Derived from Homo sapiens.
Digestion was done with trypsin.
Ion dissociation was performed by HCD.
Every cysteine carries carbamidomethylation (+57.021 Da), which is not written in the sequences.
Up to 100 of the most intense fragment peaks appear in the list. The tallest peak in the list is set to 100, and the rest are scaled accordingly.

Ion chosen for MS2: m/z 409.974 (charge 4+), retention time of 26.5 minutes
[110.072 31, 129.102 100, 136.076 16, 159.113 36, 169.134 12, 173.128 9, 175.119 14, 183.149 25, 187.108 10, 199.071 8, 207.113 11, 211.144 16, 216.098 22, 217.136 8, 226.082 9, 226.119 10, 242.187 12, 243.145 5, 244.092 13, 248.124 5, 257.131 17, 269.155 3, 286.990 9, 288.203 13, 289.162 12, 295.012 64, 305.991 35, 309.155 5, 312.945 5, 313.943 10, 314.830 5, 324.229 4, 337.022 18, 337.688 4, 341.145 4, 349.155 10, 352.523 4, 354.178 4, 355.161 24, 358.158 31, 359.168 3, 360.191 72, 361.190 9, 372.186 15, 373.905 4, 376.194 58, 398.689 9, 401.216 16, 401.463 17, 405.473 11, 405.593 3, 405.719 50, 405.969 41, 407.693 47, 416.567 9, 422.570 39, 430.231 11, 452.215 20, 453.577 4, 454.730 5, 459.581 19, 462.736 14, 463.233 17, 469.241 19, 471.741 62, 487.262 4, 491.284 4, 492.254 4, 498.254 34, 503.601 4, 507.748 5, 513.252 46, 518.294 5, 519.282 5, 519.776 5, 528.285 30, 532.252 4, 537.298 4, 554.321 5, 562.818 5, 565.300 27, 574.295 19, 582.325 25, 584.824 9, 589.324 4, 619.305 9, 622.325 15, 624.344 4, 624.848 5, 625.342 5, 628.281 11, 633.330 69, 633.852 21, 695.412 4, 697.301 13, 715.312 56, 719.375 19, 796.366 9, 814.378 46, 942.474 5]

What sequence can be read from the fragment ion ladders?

From precursor m/z 409.974 and charge 4+, the neutral mass comes to 1635.867 Da.

The y series is read from the C-terminus and starts from water plus a proton (19.018):
y1 175.119: +156.101 = R
y2 289.162: +114.043 = N
y3 376.194: +87.032 = S
y4 513.252: +137.058 = H
y5 628.281: +115.029 = D
y6 715.312: +87.031 = S
y7 814.378: +99.066 = V
y8 942.474: +128.096 = K
How far from the last y ion to MH+? 694.40 = an unread stretch

Series: b; read from: N-terminus; start: a proton (1.007):
b2 243.145: +242.138 = tentatively E + L/I, or K + N, order unknown
b3 372.186: +129.041 = E
b4 469.241: +97.055 = P
b5 582.325: +113.084 = L/I
b6 695.412: +113.087 = L/I

Sequence with mass gaps: <gap 242.138>EPLLKVSDHSNR. L is written for L/I.

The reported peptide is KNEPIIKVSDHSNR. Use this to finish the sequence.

KN accounts for the 242.138 gap (calc. 242.138).
Peptide mass: 1635.869 Da (calculated).

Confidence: confident
Assignments: imm. H at 110.072; int. VS-CO at 159.113; y1 at 175.119; int. PI-CO at 183.149; int. VS at 187.108; int. PI at 211.144; int. NE-CO at 216.098; int. NE-H2O at 226.082; b2-NH3 at 226.119; int. IK at 242.187; b2 at 243.145; int. NE at 244.092; y4-H2O²⁺ at 248.124; y4²⁺ at 257.131; y2 at 289.162; y8³⁺ at 314.830; int. PII at 324.229; int. NEP at 341.145; y6-H2O²⁺ at 349.155; y9³⁺ at 352.523; b3-H2O at 354.178; b3-NH3 at 355.161; y6²⁺ at 358.158; y3-NH3 at 359.168; b3 at 372.186; y3 at 376.194; y7-H2O²⁺ at 398.689; p-H2O⁴⁺ at 405.473; p-NH3⁴⁺ at 405.719; p-NH3⁴⁺ M+1 at 405.969; y7²⁺ at 407.693; y11³⁺ at 422.570; int. KVSD at 430.231; b4-NH3 at 452.215; y8-H2O²⁺ at 462.736; y8-NH3²⁺ at 463.233; b4 at 469.241; y8²⁺ at 471.741; y13³⁺ at 503.601; y4 at 513.252; y9-H2O²⁺ at 519.282; y9-NH3²⁺ at 519.776; y9²⁺ at 528.285; b10²⁺ at 562.818; b5-NH3 at 565.300; b5 at 582.325; y10²⁺ at 584.824; y11-H2O²⁺ at 624.344; y11-H2O²⁺ M+1 at 624.848; y5 at 628.281; b6 at 695.412; y6-H2O at 697.301; y6 at 715.312; y7-H2O at 796.366; y7 at 814.378; y8 at 942.474